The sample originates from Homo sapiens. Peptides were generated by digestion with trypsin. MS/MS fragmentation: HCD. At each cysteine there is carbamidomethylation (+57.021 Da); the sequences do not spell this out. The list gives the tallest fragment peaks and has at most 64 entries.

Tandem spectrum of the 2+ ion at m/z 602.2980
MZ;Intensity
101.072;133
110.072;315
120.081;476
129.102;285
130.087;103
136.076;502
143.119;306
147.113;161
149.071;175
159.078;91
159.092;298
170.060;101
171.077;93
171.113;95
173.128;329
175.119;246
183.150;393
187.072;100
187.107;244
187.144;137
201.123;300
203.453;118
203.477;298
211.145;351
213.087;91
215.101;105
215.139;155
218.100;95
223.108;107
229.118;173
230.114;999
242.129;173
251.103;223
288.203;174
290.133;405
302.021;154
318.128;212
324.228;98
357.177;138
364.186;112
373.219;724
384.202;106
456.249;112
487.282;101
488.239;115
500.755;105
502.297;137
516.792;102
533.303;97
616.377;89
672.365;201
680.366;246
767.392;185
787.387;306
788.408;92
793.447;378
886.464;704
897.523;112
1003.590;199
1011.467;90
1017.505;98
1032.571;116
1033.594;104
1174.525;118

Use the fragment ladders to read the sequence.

The precursor sits at m/z 602.2980 with charge 2+, so the neutral mass is 1202.581 Da.

y ladder, starting at 19.018 for water plus a proton, read from the C-terminus:
y1 175.119: +156.101 = R
y3 373.219: +198.100 = a mass that would fit P + T
y4 488.239: +115.020 = D
y6 672.365: +184.126 = a mass that would fit A + L/I
y7 787.387: +115.022 = D
y8 886.464: +99.077 = V
y9 1017.505: +131.041 = M
Intact peptide (MH+) less the final y ion: 186.08 = W

What the steps support is WMVD<gap 184.126>D<gap 198.100>R; they leave the rest open.

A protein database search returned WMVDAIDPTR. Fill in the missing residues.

The gap of 184.126 is AI, calculated 184.121.
The gap of 198.100 is PT, calculated 198.100.
Peptide mass: 1202.575 Da (calculated).

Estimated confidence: 0.99
Explained peaks: Imm-W 159.092 | y1 175.119 | a2 290.133 | b2 318.128 | y3 373.219 | y4 488.239 | y6 672.365 | y7 787.387 | y8 886.464 | b9-H2O 1011.467 | y9 1017.505